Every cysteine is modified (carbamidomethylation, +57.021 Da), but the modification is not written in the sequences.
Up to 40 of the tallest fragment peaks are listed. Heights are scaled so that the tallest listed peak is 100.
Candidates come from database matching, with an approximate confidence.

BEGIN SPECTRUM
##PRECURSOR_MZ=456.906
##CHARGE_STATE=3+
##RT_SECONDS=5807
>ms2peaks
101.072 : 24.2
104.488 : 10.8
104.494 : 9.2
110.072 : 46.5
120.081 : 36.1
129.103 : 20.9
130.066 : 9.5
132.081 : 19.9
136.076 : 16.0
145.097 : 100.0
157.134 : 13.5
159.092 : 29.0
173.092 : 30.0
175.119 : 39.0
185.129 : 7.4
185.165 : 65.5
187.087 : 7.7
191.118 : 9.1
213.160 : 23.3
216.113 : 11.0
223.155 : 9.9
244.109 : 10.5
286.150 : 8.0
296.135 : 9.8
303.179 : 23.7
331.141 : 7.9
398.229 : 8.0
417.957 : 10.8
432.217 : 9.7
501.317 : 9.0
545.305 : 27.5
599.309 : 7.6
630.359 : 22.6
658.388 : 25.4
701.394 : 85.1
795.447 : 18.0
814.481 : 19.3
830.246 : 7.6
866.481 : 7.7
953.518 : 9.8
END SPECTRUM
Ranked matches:
1) TAGWSAHIIEQR [secure]
Chemical formula: C60H93N19O18 | Calculated mass: 1367.6946 Da | Intensity explained: 51% | Source protein: Citrate synthase (prpC, A0ABR4RIM4) | Position in protein: 362-373 | Protein's organism: Bordetella bronchiseptica | Observed mass: 1367.696 Da | Order not fixed by the main ion series: T1-A2, G3-W4
Annotated peaks:
| m/z | ion |
|---|---|
| 101.07 | imm(Q) |
| 110.07 | imm(H) |
| 145.10 | a2 |
| 159.09 | imm(W) |
| 173.09 | b2 |
| 175.12 | y1 |
| 216.11 | int(GW-CO) |
| 244.11 | int(GW) |
| 286.15 | y2-NH3 |
| 296.14 | int(SAH) |
| 303.18 | y2 |
| 331.14 | int(GWS) |
| 398.23 | y6^2 |
| 432.22 | y3 |
| 545.31 | y4 |
| 658.39 | y5 |
| 795.45 | y6 |
| 866.48 | y7 |
| 953.52 | y8 |
Another precursor seems to contribute: VLAENLVR (2+), giving b2 213.16, y4 501.32, y5 630.36, y6 701.39, y7 814.48

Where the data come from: The material is from Bordetella bronchiseptica. Experimental condition: material: cells; medium: Stainer-Scholte medium. Digestion: trypsin. Data were collected on Q Exactive.